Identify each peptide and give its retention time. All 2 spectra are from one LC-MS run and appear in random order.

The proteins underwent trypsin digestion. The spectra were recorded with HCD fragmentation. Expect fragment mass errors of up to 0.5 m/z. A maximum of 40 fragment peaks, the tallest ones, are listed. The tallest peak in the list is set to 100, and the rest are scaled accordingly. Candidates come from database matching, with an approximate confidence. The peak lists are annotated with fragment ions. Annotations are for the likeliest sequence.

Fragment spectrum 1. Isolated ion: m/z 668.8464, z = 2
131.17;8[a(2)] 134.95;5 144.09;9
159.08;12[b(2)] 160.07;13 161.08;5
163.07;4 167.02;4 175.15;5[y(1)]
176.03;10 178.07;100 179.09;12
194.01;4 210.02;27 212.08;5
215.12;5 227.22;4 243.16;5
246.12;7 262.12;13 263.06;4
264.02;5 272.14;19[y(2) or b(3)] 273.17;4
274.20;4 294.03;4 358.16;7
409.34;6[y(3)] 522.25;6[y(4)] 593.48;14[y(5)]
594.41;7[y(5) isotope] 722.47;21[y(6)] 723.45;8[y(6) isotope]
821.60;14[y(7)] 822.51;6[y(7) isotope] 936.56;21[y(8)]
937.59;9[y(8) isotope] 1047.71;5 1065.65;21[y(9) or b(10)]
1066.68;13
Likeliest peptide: SALEDVEALHPR
ID confidence: high, 99%
Could also be: none in contention
tR = 52.0 min

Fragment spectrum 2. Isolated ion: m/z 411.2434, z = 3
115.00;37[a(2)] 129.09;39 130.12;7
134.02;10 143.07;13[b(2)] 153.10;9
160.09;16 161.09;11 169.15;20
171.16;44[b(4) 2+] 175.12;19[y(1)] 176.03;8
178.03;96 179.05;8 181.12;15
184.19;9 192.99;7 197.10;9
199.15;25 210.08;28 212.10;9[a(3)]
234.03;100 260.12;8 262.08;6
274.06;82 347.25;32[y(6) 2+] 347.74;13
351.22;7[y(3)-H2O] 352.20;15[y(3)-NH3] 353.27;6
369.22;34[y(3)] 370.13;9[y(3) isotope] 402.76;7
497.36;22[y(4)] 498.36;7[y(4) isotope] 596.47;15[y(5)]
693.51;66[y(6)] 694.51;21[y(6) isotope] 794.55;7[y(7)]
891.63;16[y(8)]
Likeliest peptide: AAPTPTPVKPPR
ID confidence: high, 98%
Could also be: none in contention
tR = 28.4 min